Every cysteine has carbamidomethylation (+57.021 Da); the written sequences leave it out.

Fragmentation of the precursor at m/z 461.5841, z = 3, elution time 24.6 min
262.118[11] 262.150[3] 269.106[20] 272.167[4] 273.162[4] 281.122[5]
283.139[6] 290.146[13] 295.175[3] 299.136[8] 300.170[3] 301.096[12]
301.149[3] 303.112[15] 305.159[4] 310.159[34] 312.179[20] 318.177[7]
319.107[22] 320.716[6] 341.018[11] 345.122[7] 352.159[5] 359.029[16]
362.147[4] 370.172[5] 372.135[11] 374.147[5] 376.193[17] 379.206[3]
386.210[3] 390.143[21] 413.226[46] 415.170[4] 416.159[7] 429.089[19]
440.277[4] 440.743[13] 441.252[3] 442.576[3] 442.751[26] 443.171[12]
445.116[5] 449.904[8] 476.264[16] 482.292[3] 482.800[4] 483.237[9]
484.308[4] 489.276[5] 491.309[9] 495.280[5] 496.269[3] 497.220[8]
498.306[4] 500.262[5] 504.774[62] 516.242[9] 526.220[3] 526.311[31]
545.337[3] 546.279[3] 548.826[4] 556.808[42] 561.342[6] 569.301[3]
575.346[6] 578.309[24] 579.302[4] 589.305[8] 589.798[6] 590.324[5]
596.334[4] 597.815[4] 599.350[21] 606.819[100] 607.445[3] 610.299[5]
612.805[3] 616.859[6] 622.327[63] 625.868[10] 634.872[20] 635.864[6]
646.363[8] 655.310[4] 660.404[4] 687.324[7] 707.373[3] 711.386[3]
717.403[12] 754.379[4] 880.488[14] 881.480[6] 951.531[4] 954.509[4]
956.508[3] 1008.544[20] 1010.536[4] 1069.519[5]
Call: GLGFGAK[Biotin]ITHR (probable)
Modifications: biotinylation on K7; Elemental formula: C62H99N19O15S; Theoretical neutral mass: 1381.7289 Da; Share of listed intensity explained: 34%; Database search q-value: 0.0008; Source protein: ATP-dependent Clp protease ATP-binding subunit ClpX (clpX, A0AAE6G8E1); Location: 273-283; Taxon: Myxococcus xanthus; Neutral mass: 1381.730 Da; Residues whose order the peaks leave open: H10-R11
What each peak is:
312.179 → y2
413.226 → y3
526.311 → y4
880.488 → y5
440.743 → y5^2
951.531 → y6
476.264 → y6^2
1008.544 → y7
504.774 → y7^2
578.309 → y8^2
606.819 → y9^2
442.576 → y10^3
569.301 → y8-18^2
597.815 → y9-18^2
262.118 → int. GFG
483.237 → int. GAK[Biotin]

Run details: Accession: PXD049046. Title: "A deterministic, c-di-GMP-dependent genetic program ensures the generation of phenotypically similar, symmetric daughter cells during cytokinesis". Species: Myxococcus xanthus. Recorded for this sample: material: cells; treatment: biotin 100 µM and cephalexin 35 µg/ml; time: 4 h; medium: 1% CTT liquid medium; extract: streptavidin enrichment of biotinylated proteins, on-bead tryptic digest. The digestion used trypsin. Mass spectrometer: Orbitrap Exploris 480. Fragmentation method: HCD.